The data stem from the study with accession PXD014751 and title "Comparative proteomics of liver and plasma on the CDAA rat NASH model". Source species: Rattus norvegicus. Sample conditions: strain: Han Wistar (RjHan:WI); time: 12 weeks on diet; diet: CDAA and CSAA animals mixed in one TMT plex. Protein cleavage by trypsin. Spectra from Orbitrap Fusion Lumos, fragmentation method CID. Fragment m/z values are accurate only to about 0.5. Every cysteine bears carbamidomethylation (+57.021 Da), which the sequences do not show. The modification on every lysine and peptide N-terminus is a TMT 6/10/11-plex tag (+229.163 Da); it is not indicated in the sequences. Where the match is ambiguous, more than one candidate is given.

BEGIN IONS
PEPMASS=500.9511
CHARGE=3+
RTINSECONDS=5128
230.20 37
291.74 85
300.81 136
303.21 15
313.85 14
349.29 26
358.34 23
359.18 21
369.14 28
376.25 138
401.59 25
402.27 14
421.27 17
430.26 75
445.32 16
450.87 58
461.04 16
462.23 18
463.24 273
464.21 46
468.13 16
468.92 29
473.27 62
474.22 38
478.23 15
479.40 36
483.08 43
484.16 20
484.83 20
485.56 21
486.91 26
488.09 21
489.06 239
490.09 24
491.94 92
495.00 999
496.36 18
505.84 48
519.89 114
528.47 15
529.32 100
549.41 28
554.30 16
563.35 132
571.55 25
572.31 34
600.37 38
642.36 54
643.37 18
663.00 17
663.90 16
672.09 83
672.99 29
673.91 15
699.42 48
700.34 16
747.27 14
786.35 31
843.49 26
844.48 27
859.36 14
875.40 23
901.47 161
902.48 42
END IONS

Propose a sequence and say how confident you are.
EAVLGSDHSK, probability 99%

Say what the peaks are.
300.81 is y3++, 376.25 is y1, 463.24 is y2, 464.21 is y2 isotope, 486.91 is y7++, 495.00 is precursor-H2O+++, 519.89 is b8++, 529.32 is b3, 600.37 is y3, 642.36 is b4, 643.37 is b4 isotope, 699.42 is b5, 700.34 is b5 isotope, 786.35 is b6, 901.47 is b7, 902.48 is b7 isotope

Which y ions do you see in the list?
y1, y2, y3 and y7.

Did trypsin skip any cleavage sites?
None were missed.

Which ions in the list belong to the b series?
b3, b4, b5, b6, b7 and b8.

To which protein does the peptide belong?
Signal transducer and activator of transcription (Stat2, Q5XI26), residues 46 to 55.